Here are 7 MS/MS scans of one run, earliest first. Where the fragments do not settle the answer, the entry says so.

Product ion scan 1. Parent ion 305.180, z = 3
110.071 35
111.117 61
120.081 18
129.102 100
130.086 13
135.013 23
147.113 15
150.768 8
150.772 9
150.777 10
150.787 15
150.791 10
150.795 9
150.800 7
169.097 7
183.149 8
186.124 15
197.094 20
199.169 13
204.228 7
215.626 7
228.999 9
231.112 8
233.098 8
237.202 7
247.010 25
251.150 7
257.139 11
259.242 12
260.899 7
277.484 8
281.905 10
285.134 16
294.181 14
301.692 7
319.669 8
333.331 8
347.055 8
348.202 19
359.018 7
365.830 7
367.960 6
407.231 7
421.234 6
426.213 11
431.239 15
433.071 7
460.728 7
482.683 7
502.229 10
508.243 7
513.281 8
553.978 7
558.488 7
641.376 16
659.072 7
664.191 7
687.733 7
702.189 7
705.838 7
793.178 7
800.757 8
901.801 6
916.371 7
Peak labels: none made
Leading candidate: none found

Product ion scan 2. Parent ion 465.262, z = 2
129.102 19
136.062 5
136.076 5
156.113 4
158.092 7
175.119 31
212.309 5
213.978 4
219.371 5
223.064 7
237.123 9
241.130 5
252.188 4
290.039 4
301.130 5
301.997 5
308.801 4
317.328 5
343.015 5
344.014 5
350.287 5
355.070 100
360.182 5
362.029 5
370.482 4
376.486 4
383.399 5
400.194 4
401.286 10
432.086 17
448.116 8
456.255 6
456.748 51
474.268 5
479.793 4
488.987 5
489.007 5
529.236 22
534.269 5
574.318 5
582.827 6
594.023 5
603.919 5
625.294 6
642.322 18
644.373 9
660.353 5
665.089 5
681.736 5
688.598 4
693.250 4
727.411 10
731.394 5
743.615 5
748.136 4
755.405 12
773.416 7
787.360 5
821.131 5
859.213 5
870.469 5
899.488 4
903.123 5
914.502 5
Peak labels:
| m/z | ion |
|---|---|
| 175.119 | y1 +R |
| 401.286 | y3 +LL |
| 644.373 | y5 +NE |
| 773.416 | y6 +E |
| 400.194 | b3 +REN |
| 529.236 | b4 +E |
| 642.322 | b5 +L |
| 755.405 | b6 +L |
| 158.092 | y1-NH3 |
| 625.294 | b5-NH3 |
| 727.411 | a6 |
| 456.255 | parent-H2O^2 |
| 456.748 | parent-NH3^2 |
Leading candidate: RENELLR (confidence 0.85)
Source protein: 1,4-alpha-glucan branching enzyme (CHLRE_10g444700v5, A0A2K3DAR1)

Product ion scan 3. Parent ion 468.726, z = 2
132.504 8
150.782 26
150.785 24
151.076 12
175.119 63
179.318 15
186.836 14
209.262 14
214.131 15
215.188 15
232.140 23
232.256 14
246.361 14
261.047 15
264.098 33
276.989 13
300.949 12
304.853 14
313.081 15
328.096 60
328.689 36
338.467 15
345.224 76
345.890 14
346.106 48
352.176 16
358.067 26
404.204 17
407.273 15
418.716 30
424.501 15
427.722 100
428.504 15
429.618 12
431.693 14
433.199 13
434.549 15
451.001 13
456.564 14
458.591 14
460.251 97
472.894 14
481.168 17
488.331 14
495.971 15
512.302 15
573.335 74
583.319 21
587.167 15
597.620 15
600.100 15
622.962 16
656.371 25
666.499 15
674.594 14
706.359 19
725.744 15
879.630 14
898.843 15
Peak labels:
| m/z | ion |
|---|---|
| 175.119 | y1 +R |
| 345.224 | y3 +AV |
| 460.251 | y4 +D |
| 573.335 | y5 +L |
| 404.204 | y7^2 +SM[+15.9949] |
| 656.371 | y6-CH4SO |
| 352.176 | y6-NH3^2 |
| 346.106 | b3-H2O |
Leading candidate: ESM[+15.9949]LDAVR (confidence 0.90)
Source protein: RRM domain-containing protein (CHLRE_17g729150v5, A0A2K3CQV3)

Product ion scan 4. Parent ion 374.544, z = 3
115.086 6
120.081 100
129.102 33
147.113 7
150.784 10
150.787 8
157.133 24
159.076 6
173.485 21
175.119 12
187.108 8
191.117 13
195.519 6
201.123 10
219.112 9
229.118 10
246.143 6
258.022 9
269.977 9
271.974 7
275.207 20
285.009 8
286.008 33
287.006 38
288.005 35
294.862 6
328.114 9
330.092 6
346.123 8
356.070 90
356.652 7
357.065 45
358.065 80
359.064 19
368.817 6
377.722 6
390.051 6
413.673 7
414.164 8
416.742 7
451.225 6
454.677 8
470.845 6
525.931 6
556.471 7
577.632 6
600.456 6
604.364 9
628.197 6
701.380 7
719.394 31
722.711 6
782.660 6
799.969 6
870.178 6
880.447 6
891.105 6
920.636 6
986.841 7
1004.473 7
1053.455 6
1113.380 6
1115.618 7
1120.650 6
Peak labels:
| m/z | ion |
|---|---|
| 147.113 | y1 +K |
| 275.207 | y2 +K |
| 604.364 | y5 +TEV |
| 719.394 | y6 +D |
| 416.742 | y7^2 +I |
| 219.112 | b2 +FA |
| 129.102 | y1-H2O |
| 701.380 | y6-H2O |
| 191.117 | a2 |
| 328.114 | int. DTE-H2O |
| 346.123 | int. DTE |
| 120.081 | Imm-F |
Leading candidate: FAAIDTEVKK (confidence 0.95)

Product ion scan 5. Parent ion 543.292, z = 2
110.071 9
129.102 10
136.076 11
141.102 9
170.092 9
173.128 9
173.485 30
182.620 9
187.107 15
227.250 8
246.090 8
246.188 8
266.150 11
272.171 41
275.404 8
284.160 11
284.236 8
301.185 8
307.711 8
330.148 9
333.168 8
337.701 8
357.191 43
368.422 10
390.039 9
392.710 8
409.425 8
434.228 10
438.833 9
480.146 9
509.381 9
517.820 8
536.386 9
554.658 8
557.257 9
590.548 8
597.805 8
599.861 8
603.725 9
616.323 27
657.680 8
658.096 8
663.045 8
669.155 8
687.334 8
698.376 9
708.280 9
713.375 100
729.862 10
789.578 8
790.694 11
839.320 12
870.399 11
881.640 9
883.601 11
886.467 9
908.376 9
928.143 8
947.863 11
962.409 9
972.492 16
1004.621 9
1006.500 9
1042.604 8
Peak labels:
| m/z | ion |
|---|---|
| 616.323 | y5 |
| 713.375 | y6 +P |
| 357.191 | y6^2 |
| 392.710 | y7^2 +A |
| 972.492 | y9 +ST |
| 434.228 | y8-H2O^2 |
| 284.160 | b3-H2O |
| 173.128 | a2 |
| 266.150 | int. APP |
Leading candidate: ISTAPPVMNR (confidence 0.90)
Source protein: ATP-dependent Clp protease proteolytic subunit (CHLRE_14g619100v5, A0A2K3CXW8)

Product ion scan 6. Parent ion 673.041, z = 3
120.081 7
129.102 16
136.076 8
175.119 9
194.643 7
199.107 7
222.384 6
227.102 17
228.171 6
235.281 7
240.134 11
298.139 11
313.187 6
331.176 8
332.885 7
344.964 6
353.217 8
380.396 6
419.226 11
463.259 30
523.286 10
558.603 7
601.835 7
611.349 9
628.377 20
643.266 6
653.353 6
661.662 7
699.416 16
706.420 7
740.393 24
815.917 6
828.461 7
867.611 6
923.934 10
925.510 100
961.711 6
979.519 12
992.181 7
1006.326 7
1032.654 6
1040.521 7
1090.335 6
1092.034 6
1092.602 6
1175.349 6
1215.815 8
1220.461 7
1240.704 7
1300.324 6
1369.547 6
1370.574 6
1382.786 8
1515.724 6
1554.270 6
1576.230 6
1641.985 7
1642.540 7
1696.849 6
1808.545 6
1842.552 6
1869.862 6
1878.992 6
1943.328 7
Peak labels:
| m/z | ion |
|---|---|
| 175.119 | y1 +R |
| 628.377 | y6 |
| 699.416 | y7 +A |
| 828.461 | y8 +E |
| 925.510 | y9 +P |
| 463.259 | y9^2 |
| 313.187 | b3 +QLA |
| 611.349 | b7 |
| 740.393 | b8 +E |
| 979.519 | b11 +PAA |
| 1092.602 | b12 +L |
| 523.286 | b6-NH3 |
| 240.134 | int. PAA |
| 298.139 | int. AEP |
| 353.217 | int. PAAL |
Leading candidate: QLAGLGAEPAALPEAPASVVR (confidence 0.90)
Source protein: Uncharacterized protein (CHLRE_12g522800v5, A0A2K3D465)

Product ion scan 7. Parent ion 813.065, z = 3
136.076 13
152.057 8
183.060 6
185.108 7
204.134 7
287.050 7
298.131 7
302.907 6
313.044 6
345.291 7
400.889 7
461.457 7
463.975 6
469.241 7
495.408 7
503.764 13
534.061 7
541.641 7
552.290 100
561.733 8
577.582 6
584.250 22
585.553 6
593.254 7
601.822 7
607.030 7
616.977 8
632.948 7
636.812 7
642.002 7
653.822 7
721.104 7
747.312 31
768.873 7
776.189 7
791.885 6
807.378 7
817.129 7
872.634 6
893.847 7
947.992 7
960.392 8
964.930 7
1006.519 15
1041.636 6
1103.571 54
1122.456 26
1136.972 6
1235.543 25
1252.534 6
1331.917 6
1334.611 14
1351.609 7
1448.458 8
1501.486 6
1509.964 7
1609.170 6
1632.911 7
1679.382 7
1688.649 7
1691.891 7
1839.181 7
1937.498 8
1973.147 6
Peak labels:
| m/z | ion |
|---|---|
| 204.134 | y2 +GK |
| 1006.519 | y9 |
| 503.764 | y9^2 |
| 1103.571 | y10 +P |
| 552.290 | y10^2 |
| 601.822 | y11^2 +V |
| 584.250 | b5 |
| 747.312 | b6 +Y |
| 1122.456 | b9 +PDY |
| 561.733 | b9^2 |
| 1235.543 | b10 +L |
| 1334.611 | b11 +V |
| 136.076 | Imm-Y |
Leading candidate: MDSHLYPDYLVPPNYDSLLGK (confidence 0.90)
Source protein: Biotin carboxylase (CHLRE_08g359350v5, A0A2K3DGE7)

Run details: organism=Chlamydomonas reinhardtii. Conditions of this sample: material: soluble secretome of mating gametes; extract: SDS-PAGE gel slice, tryptic digest. Proteins were digested with trypsin. The mass spectrometer was Orbitrap Fusion.